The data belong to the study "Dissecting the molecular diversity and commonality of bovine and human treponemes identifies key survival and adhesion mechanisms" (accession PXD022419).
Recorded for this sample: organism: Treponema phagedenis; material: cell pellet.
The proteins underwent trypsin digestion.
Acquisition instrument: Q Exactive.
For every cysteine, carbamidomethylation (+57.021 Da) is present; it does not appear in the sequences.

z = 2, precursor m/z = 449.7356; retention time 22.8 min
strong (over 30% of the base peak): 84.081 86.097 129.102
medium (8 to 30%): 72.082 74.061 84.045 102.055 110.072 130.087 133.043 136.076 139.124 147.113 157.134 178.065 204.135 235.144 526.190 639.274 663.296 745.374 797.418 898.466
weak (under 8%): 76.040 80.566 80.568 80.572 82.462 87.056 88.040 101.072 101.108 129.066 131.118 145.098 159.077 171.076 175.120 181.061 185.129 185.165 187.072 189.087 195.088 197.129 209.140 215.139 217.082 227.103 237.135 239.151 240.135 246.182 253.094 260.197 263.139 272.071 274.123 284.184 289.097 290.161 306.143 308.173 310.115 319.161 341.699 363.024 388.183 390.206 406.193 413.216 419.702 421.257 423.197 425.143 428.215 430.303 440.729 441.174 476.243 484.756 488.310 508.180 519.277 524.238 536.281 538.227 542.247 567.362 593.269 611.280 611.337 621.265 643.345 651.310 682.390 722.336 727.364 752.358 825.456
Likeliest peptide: TDDHGLLK 99%
Modified residues: none; Elemental formula: C38H63N11O14; Monoisotopic mass: 897.4556 Da; Error: +1.2 ppm; Explained intensity: 59%; Cleavages seen: 7 of 7; Order not fixed by the main ion series: none
Marked peaks:
a1	74.061
immonium K-NH3	84.081
immonium L/I	86.097
immonium D	88.040
immonium K	101.108
immonium H	110.072
y1-H2O	129.102
y1-NH3	130.087
y1	147.113
a2	189.087
b2	217.082
y2	260.197
y5(2+)	284.184
int. HGL	308.173
int. DHG	310.115
y6(2+)	341.699
y7-H2O(2+)	390.206
int. HGLL	421.257
int. DHGL	423.197
int. DDHG	425.143
y4	430.303
prec-H2O(2+)	440.729
b5-H2O	508.180
b5	526.190
y5	567.362
a6	611.280
b6-H2O	621.265
b6	639.274
y6	682.390
b7	752.358
y7	797.418
prec	898.466